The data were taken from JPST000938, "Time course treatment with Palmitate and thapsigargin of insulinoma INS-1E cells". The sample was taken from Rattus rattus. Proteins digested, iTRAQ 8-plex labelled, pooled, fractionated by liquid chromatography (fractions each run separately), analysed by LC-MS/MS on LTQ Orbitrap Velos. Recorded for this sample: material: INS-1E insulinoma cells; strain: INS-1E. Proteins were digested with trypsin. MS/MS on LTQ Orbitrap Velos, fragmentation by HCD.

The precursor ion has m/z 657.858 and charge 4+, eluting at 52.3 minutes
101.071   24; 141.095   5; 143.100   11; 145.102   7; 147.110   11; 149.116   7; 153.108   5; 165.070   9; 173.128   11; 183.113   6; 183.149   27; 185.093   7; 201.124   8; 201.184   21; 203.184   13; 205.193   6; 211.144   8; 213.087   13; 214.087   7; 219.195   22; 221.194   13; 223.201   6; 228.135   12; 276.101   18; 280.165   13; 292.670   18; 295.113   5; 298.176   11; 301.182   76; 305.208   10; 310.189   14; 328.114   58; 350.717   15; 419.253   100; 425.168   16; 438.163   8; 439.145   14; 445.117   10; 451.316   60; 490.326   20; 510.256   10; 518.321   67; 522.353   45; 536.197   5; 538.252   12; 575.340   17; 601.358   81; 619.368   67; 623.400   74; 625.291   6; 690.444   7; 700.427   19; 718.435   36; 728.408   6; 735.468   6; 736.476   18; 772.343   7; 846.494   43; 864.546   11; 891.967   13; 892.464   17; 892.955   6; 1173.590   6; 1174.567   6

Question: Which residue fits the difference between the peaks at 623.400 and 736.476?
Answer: They sit 113.076 apart, and that matches leucine or isoleucine (L/I) (residue mass 113.084).

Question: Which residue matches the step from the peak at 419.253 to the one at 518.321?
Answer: Spacing 99.068 -> valine (V), residue mass 99.068.

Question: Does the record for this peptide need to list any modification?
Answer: Affirmative: an iTRAQ 8-plex tag on the N-terminus, oxidation on M13 and an iTRAQ 8-plex tag on K18.

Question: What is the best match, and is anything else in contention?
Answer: (itraq8)-NVTVQPDDPISFM(ox)QLTAK(itraq8) (confidence 0.99)

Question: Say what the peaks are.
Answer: 451.316 y1; 522.353 y2; 623.400 y3; 736.476 y4; 864.546 y5; 728.408 y10++; 891.967 y13++; 419.253 b1; 518.321 b2; 619.368 b3; 718.435 b4; 846.494 b5; 1173.590 b8; 601.358 b3-H2O; 700.427 b4-H2O; 490.326 a2; 690.444 a4; 173.128 internal-VT-CO; 183.113 internal-VT-H2O; 183.149 internal-PI-CO; 185.093 internal-PD-CO; 201.124 internal-VT; 211.144 internal-PI; 213.087 internal-PD; 228.135 internal-VQ; 276.101 internal-M(ox)Q; 280.165 internal-PIS-H2O; 295.113 internal-FM(ox); 298.176 internal-PIS; 328.114 internal-PDD; 425.168 internal-PDDP; 538.252 internal-PDDPI; 101.071 immonium Q; 305.208 intact tag; 892.464 y13++ isotope; 892.955 y13++ 2nd isotope

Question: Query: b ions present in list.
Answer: b1, b2, b3, b4, b5 and b8.